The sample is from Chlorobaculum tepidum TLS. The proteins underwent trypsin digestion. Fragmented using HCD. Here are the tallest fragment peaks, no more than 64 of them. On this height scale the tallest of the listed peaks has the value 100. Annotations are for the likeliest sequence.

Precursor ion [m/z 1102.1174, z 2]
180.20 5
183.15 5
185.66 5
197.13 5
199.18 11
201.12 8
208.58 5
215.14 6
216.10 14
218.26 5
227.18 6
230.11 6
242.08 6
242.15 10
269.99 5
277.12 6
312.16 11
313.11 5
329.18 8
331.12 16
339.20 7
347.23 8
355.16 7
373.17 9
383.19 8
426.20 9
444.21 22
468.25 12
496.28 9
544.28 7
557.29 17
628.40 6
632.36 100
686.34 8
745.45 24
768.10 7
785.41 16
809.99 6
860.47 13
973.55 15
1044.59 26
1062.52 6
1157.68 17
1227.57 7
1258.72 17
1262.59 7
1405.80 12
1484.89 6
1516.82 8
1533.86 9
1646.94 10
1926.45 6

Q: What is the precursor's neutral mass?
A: The expression (m/z − 1.00728) × 2 evaluates to 2202.220 Da.

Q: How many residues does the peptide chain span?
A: The peptide is 21 residues long.

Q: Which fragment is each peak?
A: y3+ = 347.23 | y6+ = 632.36 | y7+ = 745.45 | y8+ = 860.47 | y9+ = 973.55 | y10+ = 1044.59 | y11+ = 1157.68 | y12+ = 1258.72 | y13+ = 1405.80 | y14+ = 1533.86 | y15+ = 1646.94 | b2+ = 227.18 | b6+ = 557.29 | y14-NH3+ = 1516.82 | b5-H2O+ = 468.25 | a2+ = 199.18 | int TI-H2O = 197.13 | int SI = 201.12 | int TI = 215.14 | int SGA = 216.10 | int LQ = 242.15 | int SGAL = 329.18 | int DSGA = 331.12 | int LDSG = 373.17

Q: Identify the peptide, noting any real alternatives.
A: LLDSGALQFTIALDIPTSSIK [99%]

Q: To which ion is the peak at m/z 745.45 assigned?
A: For m/z 745.45, the assignment is y7+: the last 7 residues (IPTSSIK), charge 1+.

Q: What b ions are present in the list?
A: b2 and b6.

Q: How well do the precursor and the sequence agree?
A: Against the calculated m/z of 1102.1147, the error is +2.5 ppm.